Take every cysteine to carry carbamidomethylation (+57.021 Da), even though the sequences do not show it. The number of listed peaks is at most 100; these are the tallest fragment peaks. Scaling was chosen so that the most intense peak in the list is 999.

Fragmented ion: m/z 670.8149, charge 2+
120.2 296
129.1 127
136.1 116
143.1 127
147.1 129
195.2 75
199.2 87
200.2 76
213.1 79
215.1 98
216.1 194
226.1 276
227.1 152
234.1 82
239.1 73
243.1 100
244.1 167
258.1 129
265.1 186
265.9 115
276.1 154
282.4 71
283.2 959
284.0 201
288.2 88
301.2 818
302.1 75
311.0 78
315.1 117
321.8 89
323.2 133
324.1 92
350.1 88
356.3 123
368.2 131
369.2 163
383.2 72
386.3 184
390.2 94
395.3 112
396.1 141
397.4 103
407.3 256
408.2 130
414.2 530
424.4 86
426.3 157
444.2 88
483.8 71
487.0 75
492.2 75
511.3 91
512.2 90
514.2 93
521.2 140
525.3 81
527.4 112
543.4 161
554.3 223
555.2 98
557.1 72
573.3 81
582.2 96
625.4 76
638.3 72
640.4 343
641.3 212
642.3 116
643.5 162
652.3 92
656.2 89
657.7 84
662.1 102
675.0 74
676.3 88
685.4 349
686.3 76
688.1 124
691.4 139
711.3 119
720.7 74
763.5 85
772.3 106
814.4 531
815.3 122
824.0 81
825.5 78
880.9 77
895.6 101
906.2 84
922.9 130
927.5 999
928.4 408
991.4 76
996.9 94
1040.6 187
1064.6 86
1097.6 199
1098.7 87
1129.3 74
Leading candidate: (+27.99)-NTGIIEMFMEK
Conf.: highly likely
Error: +0.0 ppm
Matched intensity: 50%
Bond coverage: 10 of 10
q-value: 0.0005
From protein: Myomesin-1 (MYOM1, P52179)
Labelled peaks:
y1	147.1
y2	276.1
y3	407.3
y4	554.3
y5	685.4
y6	814.4
y7	927.5
y8	1040.6
y9	1097.6
b1	143.1
b2	244.1
b3	301.2
b4	414.2
b5	527.4
b2-H2O	226.1
b3-H2O	283.2
b4-H2O	396.1
b6-H2O	638.3
a2	216.1
a4	386.3
p-H2O++	662.1
imm(F)	120.2
y4 iso1	555.2
y5 iso1	686.3
y6 iso1	815.3
y7 iso1	928.4
y9 iso1	1098.7

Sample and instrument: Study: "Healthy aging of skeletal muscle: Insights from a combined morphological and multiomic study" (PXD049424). The sample under study is from Homo sapiens. Label-free proteomic profiling of healthy human skeletal muscle biopsies from two groups, to describe molecular differences in muscle under physiological conditions. The proteomes of the two groups were compared as part of a combined morphological, transcriptomic and proteomic study. Recorded for this sample: material: skeletal muscle biopsy; clinical group: healthy (no neuromuscular disorder); extract: whole tissue protein lysate, tryptic digest. The peptides result from digestion with trypsin. The spectra come from Orbitrap Fusion Lumos, and fragmentation was by HCD. The fragment scans are low resolution (about ±0.5 m/z).